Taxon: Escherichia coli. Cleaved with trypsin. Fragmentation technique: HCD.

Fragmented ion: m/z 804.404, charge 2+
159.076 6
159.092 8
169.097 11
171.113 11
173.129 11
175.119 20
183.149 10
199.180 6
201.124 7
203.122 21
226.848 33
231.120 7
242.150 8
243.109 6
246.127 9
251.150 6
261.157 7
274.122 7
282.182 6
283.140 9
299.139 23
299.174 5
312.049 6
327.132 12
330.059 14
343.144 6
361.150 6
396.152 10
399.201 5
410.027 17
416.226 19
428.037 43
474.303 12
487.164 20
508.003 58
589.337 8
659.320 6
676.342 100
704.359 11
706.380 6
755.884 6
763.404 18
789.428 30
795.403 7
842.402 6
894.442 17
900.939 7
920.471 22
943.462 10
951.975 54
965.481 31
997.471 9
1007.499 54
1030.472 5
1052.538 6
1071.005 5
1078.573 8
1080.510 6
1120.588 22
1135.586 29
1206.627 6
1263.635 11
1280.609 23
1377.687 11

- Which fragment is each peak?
  y6 at 706.38, y7 at 763.40, y8 at 894.44, y9 at 965.48, y10 at 1078.57, y11 at 1135.59, y12 at 1206.63, y13 at 1263.64, y14 at 1377.69, b2 at 231.12, a2 at 203.12, prec-H2O++ at 795.40

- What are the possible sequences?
  MVNGAGLAMGTMDIVK
Probability correct: 99%

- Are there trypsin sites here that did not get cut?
  No site was missed.

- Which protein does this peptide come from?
  Succinate--CoA ligase [ADP-forming] subunit beta (sucC, P0A838), residues 262 to 277.